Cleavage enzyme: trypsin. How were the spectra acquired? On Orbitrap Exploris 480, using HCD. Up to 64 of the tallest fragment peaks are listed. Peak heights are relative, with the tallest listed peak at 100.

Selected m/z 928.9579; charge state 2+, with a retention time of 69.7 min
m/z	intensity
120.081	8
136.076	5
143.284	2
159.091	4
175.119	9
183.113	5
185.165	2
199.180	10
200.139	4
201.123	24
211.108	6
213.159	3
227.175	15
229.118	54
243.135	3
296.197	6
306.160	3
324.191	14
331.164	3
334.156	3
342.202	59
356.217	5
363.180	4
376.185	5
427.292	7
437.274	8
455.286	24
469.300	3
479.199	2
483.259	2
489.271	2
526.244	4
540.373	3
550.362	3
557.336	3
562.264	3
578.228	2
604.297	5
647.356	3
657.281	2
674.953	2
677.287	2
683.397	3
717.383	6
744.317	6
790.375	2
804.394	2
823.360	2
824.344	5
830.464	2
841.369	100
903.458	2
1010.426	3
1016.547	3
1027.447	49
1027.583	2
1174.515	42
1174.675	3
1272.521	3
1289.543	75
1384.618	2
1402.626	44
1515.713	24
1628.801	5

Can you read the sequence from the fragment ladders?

At charge 2+, a precursor m/z of 928.9579 gives a neutral mass of 1855.901 Da.

y series, C-terminal end first, starting from the mass of water plus a proton (19.018):
y1 175.119: +156.101 = R
y2 306.160: +131.041 = M
y3 363.180: +57.020 = G
y4 526.244: +163.064 = Y
y5 657.281: +131.037 = M
y6 744.317: +87.036 = S
y7 841.369: +97.052 = P
y8 1027.447: +186.078 = W
y9 1174.515: +147.068 = F
y10 1289.543: +115.028 = D
y11 1402.626: +113.083 = L/I
y12 1515.713: +113.087 = L/I
y13 1628.801: +113.088 = L/I
From the last y ion to the whole peptide (MH+): 228.11 = a gap, perhaps D + L/I, or E + V, or M + P

In the b series, reading runs from the N-terminus and begins at a proton (1.007):
b2 229.118: +228.111 = a gap, perhaps D + L/I, or E + V, or M + P
b3 342.202: +113.084 = L/I
b4 455.286: +113.084 = L/I
b6 683.397: +228.111 = a gap, perhaps D + L/I, or E + V, or M + P
b7 830.464: +147.067 = F
b8 1016.547: +186.083 = W

Combined: [228.111 Da]LLLDFWPSMYGMR. These steps give only the mass of each gap. L = Leu or Ile.

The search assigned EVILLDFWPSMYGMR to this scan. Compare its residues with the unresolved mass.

228.111 Da is EV, whose residues add up to 228.111.
Whole peptide: calculated 1855.900 Da, measured 1855.901.

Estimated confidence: 99%
Fragment ions: 175.119 y(1)+, 306.160 y(2)+, 363.180 y(3)+, 526.244 y(4)+, 657.281 y(5)+, 744.317 y(6)+, 841.369 y(7)+, 1027.447 y(8)+, 1174.515 y(9)+, 1289.543 y(10)+, 1402.626 y(11)+, 1515.713 y(12)+, 1628.801 y(13)+, 229.118 b(2)+, 342.202 b(3)+, 455.286 b(4)+, 683.397 b(6)+, 830.464 b(7)+, 1016.547 b(8)+, 823.360 y(7)-H2O+, 824.344 y(7)-NH3+, 1010.426 y(8)-NH3+, 1272.521 y(10)-NH3+, 1384.618 y(11)-H2O+, 211.108 b(2)-H2O+, 324.191 b(3)-H2O+, 437.274 b(4)-H2O+, 550.362 b(5)-H2O+, 201.123 a(2)+, 427.292 a(4)+, 185.165 VI-CO internal, 199.180 IL-CO internal, 213.159 VI internal, 227.175 IL internal, 334.156 FW internal, 376.185 LDF internal, 489.271 LLDF internal, 562.264 LDFW internal, 120.081 immonium F, 136.076 immonium Y, 159.091 immonium W